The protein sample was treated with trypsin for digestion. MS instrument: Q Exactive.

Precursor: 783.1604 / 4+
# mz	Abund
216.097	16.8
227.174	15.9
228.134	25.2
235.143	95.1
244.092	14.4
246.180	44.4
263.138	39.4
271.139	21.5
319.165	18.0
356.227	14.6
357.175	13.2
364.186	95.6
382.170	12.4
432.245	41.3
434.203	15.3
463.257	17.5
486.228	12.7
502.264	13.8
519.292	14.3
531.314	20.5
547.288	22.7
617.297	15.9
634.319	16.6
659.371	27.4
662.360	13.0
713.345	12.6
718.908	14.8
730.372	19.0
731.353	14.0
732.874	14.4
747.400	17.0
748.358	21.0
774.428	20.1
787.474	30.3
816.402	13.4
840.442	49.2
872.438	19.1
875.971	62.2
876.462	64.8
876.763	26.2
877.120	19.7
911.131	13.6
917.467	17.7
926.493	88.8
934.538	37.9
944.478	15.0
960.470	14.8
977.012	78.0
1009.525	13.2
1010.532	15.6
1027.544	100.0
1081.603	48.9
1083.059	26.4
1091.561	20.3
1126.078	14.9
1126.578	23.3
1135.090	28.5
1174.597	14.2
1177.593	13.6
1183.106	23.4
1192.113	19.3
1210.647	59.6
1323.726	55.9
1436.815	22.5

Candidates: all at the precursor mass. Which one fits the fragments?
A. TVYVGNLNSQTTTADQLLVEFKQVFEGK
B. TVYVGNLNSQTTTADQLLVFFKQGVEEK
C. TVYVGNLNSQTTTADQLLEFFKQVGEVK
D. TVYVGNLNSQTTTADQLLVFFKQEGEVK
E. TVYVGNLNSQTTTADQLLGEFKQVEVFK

C
Looking at matched b and y ions, we get 18 for A, 18 for B, 25 for C, 20 for D and 18 for E.

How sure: almost certain
Peaks accounted for:
1027.54	y18 2+
364.19	b3
235.14	internal VY-CO
926.49	y16 2+
977.01	y17 2+
875.97	y15 2+
1210.65	y10
1323.73	y11
840.44	y14 2+
1081.60	y9
246.18	y2
432.25	y4
263.14	internal VY
934.54	y8
787.47	y7
1135.09	y20 2+
659.37	y6
1083.06	y19-NH3 2+
228.13	internal NL
1183.11	y21-H2O 2+
1126.58	y20-NH3 2+
1436.82	y12
271.14	internal VGN
531.31	y5
1091.56	y19 2+
774.43	y13-NH3 2+
1192.11	y21 2+
730.37	b7-NH3
463.26	b4
747.40	b7
216.10	internal SQ
634.32	b6
617.30	b6-NH3
227.17	internal LL
434.20	internal YVGN
1126.08	y20-H2O 2+
718.91	y12 2+
356.23	internal KQV
244.09	internal DQ
502.26	b5-H2O
1177.59	b11
357.18	internal DQL
662.36	y11 2+